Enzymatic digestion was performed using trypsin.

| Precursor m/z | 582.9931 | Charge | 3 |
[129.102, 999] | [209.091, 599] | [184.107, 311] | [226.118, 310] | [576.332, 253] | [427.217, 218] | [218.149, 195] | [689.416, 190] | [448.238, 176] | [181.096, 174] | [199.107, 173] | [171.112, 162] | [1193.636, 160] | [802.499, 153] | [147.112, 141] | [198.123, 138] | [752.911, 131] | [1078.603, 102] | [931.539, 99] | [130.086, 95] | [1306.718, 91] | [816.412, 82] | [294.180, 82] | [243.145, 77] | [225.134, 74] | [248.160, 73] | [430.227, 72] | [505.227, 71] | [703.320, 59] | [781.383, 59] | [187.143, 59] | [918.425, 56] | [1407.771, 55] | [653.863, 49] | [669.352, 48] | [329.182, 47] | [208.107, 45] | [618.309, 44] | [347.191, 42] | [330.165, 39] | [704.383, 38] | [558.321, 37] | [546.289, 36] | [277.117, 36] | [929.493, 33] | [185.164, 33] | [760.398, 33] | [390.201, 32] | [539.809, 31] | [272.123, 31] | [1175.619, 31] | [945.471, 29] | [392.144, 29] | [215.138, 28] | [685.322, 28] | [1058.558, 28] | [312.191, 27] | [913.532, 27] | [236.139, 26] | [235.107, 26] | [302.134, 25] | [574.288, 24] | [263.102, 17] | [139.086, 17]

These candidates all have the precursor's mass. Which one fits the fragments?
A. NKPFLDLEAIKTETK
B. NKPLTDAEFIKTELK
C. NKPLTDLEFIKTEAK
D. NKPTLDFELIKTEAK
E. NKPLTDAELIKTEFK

It's D: NKPTLDFELIKTEAK. b and y ion matches: 6 for A, 9 for B, 15 for C, 21 for D and 10 for E.

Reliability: 99%
Labelled peaks: y1 = 147.112; y2 = 218.149; y3 = 347.191; y4 = 448.238; y5 = 576.332; y6 = 689.416; y7 = 802.499; y8 = 931.539; y9 = 1078.603; y9++ = 539.809; y10 = 1193.636; y11 = 1306.718; y11++ = 653.863; y12 = 1407.771; y12++ = 704.383; y13++ = 752.911; b2 = 243.145; b6 = 669.352; b7 = 816.412; b8 = 945.471; b9 = 1058.558; y1-H2O = 129.102; y1-NH3 = 130.086; y3-H2O = 329.182; y3-NH3 = 330.165; y4-H2O = 430.227; y5-H2O = 558.321; y8-H2O = 913.532; y10-H2O = 1175.619; b2-H2O = 225.134; b2-NH3 = 226.118; int(PT-CO) = 171.112; int(PT-H2O) = 181.096; int(TL-CO) = 187.143; int(PT) = 199.107; int(TL) = 215.138; int(DF-CO) = 235.107; int(DF) = 263.102; int(FE) = 277.117; int(PTL-H2O) = 294.180; int(TEA) = 302.134; int(PTL) = 312.191; int(FEL) = 390.201; int(DFE) = 392.144; int(PTLD) = 427.217; int(LDFE) = 505.227; int(PTLDF) = 574.288